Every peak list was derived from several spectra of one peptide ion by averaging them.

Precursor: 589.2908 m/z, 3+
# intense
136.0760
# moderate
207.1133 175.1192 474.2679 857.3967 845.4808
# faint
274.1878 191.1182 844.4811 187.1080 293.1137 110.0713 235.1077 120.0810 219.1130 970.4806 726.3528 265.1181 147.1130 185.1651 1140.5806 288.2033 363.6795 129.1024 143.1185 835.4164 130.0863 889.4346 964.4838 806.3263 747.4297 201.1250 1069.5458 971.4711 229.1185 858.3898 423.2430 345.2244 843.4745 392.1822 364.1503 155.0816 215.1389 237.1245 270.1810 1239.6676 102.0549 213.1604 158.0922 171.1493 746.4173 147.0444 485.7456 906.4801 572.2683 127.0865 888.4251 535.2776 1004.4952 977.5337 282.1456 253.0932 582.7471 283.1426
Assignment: YAYEVAVIMHDGLER
How sure: 99%
Competing matches: none
Modified residues: none | Formula: C79H120N20O24S | Theoretical neutral mass: 1764.8505 Da | Bonds covered: 9 of 14
Labelled peaks: imm. E at 102.05, imm. H at 110.07, imm. Y at 136.08, y1-NH3 at 158.09, y1 at 175.12, int VI-CO at 185.17, int EV-CO at 201.13, a2 at 207.11, int VI at 213.16, int EV at 229.12, b2 at 235.11, int HD at 253.09, int YE-CO at 265.12, int VAV at 270.18, int YE at 293.11, y6++ at 363.68, int AYE at 364.15, int YEV at 392.18, y4 at 474.27, y8++ at 485.75, y9++ at 535.28, y5-NH3 at 572.27, y6 at 726.35, y7 at 857.40, y7 13C at 858.39, y8 at 970.48, y8 13C at 971.47, y9 at 1069.55, y10 at 1140.58, y11 at 1239.67

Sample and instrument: Sample from Escherichia coli. Fragment ions were generated by HCD.